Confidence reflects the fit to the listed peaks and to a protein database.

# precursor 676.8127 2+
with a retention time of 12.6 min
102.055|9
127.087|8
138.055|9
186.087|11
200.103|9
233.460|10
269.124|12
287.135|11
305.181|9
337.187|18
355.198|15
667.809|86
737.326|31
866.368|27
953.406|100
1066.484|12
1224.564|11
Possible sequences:
1) QGTISETDSESAK, 99%
PTMs: none
Elemental formula: C53H89N15O26
Theoretical neutral mass: 1351.6103 Da
Mass error: +0.4 ppm
Source protein: Vacuolar protein sorting-associated protein 13A (NEZAVI_LOCUS14452, A0A9P0MTF8)
Taxon: Nezara viridula
Neutral mass: 1351.611 Da
Order taken from the database: T7-E10, S11-K13
Peaks accounted for:
102.055  immonium E
186.087  b2+
269.124  b3-H2O+
287.135  b3+
305.181  y3+
667.809  prec-H2O++
737.326  y7+
866.368  y8+
953.406  y9+
1066.484  y10+
1224.564  y12+

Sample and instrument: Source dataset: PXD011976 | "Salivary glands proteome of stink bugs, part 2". Taxonomy: Nezara viridula. Sample details: material: salivary glands; sex and stage: mature female; extract: soluble protein extract, trypsin digest. Protease: trypsin. MS used: Q Exactive Plus.